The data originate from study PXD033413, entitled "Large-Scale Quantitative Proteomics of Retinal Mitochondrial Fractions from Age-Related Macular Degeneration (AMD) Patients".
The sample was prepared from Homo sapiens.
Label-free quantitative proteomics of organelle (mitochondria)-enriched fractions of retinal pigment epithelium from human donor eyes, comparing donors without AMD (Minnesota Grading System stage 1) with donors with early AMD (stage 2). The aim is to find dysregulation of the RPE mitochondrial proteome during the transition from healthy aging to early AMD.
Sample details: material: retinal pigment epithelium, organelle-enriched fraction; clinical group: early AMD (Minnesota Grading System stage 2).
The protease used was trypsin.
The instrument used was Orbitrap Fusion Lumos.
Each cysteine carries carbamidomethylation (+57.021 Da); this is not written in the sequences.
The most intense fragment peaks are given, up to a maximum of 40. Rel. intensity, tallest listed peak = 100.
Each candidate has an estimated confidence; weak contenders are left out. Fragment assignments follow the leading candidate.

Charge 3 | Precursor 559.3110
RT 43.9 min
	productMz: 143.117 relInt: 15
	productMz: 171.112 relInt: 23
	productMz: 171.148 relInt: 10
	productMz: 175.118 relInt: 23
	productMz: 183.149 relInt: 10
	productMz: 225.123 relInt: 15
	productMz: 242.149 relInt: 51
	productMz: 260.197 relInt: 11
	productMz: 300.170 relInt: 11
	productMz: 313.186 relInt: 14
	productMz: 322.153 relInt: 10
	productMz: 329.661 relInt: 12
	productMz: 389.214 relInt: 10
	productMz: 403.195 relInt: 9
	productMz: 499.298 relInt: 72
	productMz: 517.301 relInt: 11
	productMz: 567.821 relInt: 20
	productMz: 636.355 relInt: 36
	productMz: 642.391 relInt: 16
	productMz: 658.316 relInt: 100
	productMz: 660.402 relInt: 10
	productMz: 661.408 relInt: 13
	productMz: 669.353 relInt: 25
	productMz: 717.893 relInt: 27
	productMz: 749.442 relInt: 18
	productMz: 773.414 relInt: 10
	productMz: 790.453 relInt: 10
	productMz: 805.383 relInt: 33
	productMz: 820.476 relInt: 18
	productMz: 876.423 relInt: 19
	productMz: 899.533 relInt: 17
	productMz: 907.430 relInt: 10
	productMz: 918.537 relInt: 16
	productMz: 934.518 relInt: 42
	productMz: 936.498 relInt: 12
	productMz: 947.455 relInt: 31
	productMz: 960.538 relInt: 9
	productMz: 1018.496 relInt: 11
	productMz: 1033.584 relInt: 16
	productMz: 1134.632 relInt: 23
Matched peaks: 175.118 is y1 +R, 499.298 is y5, 636.355 is y6 +H, 749.442 is y7 +L, 820.476 is y8 +A, 934.518 is y9 +N, 1033.584 is y10 +V, 517.301 is y10^2, 1134.632 is y11 +T, 567.821 is y11^2, 717.893 is y15^2, 242.149 is b2 +LQ, 773.414 is y16-17^2, 225.123 is b2-17, 143.117 is internal VA-28, 171.112 is internal VA
Proposed peptides:
- LQGSGVTVNALHPGVAR | very strong
Mods: none
Mass error: -3.2 ppm
Matched intensity: 49%
Cleavages seen: 9 of 16
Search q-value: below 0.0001
Source protein: Retinol dehydrogenase 13 (RDH13, Q8NBN7)
Protein positions: 218-234
Order taken from the database: L1-Q2, G3-V6, P13-A16